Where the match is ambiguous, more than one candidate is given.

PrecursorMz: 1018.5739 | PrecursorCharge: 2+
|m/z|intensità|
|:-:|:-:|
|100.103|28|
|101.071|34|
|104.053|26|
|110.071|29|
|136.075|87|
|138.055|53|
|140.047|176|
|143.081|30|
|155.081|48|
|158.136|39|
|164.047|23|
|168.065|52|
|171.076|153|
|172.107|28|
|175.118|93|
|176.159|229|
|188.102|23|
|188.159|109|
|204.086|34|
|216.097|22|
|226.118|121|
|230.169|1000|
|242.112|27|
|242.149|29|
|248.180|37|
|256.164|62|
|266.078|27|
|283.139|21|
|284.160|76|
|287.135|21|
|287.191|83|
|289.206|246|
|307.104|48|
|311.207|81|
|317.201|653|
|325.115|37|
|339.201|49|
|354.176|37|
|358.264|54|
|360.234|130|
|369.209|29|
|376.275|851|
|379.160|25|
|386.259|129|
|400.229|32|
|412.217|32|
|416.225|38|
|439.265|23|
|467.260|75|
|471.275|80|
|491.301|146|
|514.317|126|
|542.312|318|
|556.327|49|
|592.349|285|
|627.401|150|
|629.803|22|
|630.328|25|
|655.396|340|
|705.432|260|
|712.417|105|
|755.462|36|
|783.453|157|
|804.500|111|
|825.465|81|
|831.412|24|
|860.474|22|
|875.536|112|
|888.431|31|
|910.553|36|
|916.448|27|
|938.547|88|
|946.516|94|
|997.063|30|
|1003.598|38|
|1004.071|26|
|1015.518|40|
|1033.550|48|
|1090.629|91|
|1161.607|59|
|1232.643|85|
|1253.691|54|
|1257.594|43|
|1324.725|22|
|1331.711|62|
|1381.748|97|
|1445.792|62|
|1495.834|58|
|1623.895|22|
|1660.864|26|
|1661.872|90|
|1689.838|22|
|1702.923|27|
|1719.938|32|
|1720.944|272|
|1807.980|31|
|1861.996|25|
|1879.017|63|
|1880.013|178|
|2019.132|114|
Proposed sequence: [TMT6plex]-SPGAIGAYSQAVITDK[TMT6plex] [secure, 99%]
Monoisotopic mass: 2035.1356 Da | Error: -1.1 ppm | Species: Nematostella vectensis | Neutral mass: 2035.133 Da
Identified fragments:
376.28  y1
491.30  y2
592.35  y3
705.43  y4
804.50  y5
875.54  y6
1003.60  y7
1090.63  y8
1253.69  y9
1324.73  y10
1381.75  y11
1719.94  y15
860.47  y15++
317.20  b1
471.28  b3
542.31  b4
655.40  b5
712.42  b6
783.45  b7
946.52  b8
1033.55  b9
1161.61  b10
1232.64  b11
1331.71  b12
1660.86  b15
358.26  y1-H2O
1702.92  y15-NH3
289.21  a1
386.26  a2
514.32  a4
627.40  a5
755.46  a7
155.08  internal PG
188.10  internal SQ-CO
216.10  internal SQ
226.12  internal PGA
242.15  internal GAI
287.14  internal SQA
339.20  internal PGAI
379.16  internal YSQ
467.26  internal PGAIGA
101.07  Q immonium
136.08  Y immonium
230.17  cleaved tag

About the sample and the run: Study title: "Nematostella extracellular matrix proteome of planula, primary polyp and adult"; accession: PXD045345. The material is from Nematostella vectensis. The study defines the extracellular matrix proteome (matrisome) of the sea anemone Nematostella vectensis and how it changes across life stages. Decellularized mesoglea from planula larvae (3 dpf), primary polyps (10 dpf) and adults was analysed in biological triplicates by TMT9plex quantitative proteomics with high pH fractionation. Sample conditions: material: decellularized mesoglea (extracellular matrix). The sample was digested using trypsin. What were the spectra measured on? Q Exactive.